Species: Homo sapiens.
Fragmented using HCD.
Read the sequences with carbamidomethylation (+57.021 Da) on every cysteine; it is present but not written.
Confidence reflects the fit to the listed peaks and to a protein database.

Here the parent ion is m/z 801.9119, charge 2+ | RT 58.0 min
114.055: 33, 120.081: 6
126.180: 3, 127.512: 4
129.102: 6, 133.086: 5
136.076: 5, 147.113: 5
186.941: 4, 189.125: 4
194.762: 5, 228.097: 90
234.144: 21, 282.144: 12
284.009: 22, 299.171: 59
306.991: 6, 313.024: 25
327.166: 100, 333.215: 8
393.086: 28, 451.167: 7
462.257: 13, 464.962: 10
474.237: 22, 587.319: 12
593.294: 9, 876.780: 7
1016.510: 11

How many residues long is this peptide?
A total of 13 residues.

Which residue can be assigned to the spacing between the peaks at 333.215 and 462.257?
The two peaks differ by 129.042; this matches glutamate (E), residue mass 129.043.

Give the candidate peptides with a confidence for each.
[Acetyl]-ANVFIYFIMEVSK
Est. probability: 99%

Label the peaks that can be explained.
114.055 is b1, 120.081 is immonium F, 129.102 is y1-H2O, 136.076 is immonium Y, 147.113 is y1, 228.097 is b2, 234.144 is y2, 299.171 is a3, 327.166 is b3, 333.215 is y3, 462.257 is y4, 474.237 is b4, 587.319 is b5, 593.294 is y5, 1016.510 is y8

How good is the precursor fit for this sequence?
Theory gives m/z 801.9155; the error is then -4.4 ppm.